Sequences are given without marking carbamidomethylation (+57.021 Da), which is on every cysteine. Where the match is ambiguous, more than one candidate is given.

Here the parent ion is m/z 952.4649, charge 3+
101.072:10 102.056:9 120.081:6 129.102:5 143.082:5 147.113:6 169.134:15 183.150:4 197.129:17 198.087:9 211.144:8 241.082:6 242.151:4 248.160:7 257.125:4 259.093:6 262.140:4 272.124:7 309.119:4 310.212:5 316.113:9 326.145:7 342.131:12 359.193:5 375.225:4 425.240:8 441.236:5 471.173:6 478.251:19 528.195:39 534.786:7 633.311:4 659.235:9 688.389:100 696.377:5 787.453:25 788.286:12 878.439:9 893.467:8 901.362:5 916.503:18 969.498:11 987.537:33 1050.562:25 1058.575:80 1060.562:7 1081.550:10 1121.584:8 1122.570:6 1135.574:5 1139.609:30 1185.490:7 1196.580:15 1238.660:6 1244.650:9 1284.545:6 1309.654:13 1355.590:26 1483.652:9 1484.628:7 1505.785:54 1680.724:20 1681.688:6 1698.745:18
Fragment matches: 101.072 = imm. Q | 102.056 = imm. E | 120.081 = imm. F | 129.102 = y1-H2O | 143.082 = int AA | 147.113 = y1 | 169.134 = int VP-CO | 183.150 = int PI-CO | 197.129 = int VP | 211.144 = int PI | 241.082 = int EE-H2O | 242.151 = int VAA | 248.160 = y2 | 257.125 = int QQ | 259.093 = int EE | 272.124 = int AAE | 310.212 = int VPI | 316.113 = int EEG | 342.131 = b3 | 359.193 = y3-H2O | 441.236 = int PITE | 471.173 = b4 | 478.251 = y4 | 528.195 = b5 | 659.235 = b6 | 688.389 = y6 | 787.453 = y7 | 901.362 = b8 | 916.503 = y8 | 969.498 = y18-NH3++ | 987.537 = y9 | 1058.575 = y10 | 1185.490 = b10 | 1355.590 = b12 | 1483.652 = b13 | 1680.724 = b15-H2O | 1698.745 = b15
Top candidate: (-17.03)-QTEEGMELFHVAQQSVAAEVPITETK
Probability correct: 99%
Calculated monoisotopic mass: 2854.3695 Da | Precursor mass error: +1.2 ppm | Matched intensity: 67% | Bonds covered: 17 of 25 | Stretches of unproven order: Q1-E3, E7-L8, F9-H10, V11-A12, Q14-S15, P21-I22, T23-E24

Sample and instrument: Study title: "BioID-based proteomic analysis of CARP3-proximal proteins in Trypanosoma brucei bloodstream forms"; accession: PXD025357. Material from Trypanosoma brucei was analysed. BioID streptavidin enrichment; short SDS-PAGE single band, reduction, alkylation, in-gel trypsin digest; nanoLC C18 108 min gradient on Q Exactive, positive mode, top-12 data-dependent HCD. Enzyme: trypsin. The instrument in this experiment was Q Exactive. Fragment m/z values are singly charged equivalents where a charge could be assigned, and as recorded otherwise.